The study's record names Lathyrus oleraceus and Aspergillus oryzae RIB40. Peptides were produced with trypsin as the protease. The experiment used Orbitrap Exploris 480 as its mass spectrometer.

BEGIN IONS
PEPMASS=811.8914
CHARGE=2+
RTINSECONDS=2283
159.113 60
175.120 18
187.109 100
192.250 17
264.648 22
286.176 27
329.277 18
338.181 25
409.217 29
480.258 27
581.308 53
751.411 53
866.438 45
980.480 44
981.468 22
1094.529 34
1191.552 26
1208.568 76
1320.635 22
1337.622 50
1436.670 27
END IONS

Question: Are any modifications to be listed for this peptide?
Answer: No.

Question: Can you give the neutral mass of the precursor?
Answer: By the relation M = (m/z − 1.00728) × 2, M is 1621.768 Da.

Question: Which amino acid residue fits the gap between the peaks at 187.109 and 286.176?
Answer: Peak-to-peak difference 99.067; matches valine (V), residue mass 99.068.

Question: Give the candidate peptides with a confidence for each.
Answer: SVVENNNDGLTAAYR - 99%

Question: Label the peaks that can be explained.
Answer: [(187.109, "b2"), (1208.568, "y11"), (159.113, "a2"), (751.411, "y7"), (581.308, "y5"), (1337.622, "y12"), (866.438, "y8"), (980.480, "y9"), (1094.529, "y10"), (409.217, "y3"), (480.258, "y4"), (1436.670, "y13"), (286.176, "b3"), (1191.552, "y11-NH3"), (338.181, "y2"), (175.120, "y1")]

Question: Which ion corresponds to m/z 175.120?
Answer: The signal at m/z 175.120 is annotated y1: the last residue (R), charge 1+.

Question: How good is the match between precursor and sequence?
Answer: From the calculated m/z, 811.8921, an error of -0.8 ppm follows.

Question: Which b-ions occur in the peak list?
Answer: b2 and b3.